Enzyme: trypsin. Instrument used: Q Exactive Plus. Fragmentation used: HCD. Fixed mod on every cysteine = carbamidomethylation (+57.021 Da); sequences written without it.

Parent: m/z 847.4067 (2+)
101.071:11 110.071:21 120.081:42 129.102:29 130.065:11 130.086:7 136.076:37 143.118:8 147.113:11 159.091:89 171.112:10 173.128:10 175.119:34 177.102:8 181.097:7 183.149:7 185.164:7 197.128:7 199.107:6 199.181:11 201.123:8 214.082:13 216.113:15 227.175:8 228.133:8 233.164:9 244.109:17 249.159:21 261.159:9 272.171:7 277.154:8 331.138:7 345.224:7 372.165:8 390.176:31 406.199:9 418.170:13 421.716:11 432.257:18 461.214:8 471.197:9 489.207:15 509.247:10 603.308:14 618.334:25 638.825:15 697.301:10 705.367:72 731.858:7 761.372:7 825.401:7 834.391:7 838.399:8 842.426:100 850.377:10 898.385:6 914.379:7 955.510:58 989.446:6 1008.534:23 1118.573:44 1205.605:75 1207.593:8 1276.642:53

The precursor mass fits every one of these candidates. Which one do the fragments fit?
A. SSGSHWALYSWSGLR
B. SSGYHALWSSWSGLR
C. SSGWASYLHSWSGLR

SSGWASYLHSWSGLR (C).

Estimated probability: 99%
Identified fragments: 175.119 = y(1); 345.224 = y(3); 432.257 = y(4); 618.334 = y(5); 705.367 = y(6); 842.426 = y(7); 421.716 = y(7) 2+; 955.510 = y(8); 1118.573 = y(9); 1205.605 = y(10); 603.308 = y(10) 2+; 1276.642 = y(11); 638.825 = y(11) 2+; 731.858 = y(12) 2+; 418.170 = b(4); 489.207 = b(5); 989.446 = b(9); 825.401 = y(7)-NH3; 214.082 = b(3)-H2O; 471.197 = b(5)-H2O; 390.176 = a(4); 461.214 = a(5); 838.399 = precursor-H2O 2+; 143.118 = GL-CO internal; 171.112 = GL internal; 216.113 = GW-CO internal; 244.109 = GW internal; 249.159 = YL-CO internal; 277.154 = YL internal; 331.138 = SGW internal; 110.071 = imm(H); 136.076 = imm(Y); 159.091 = imm(W)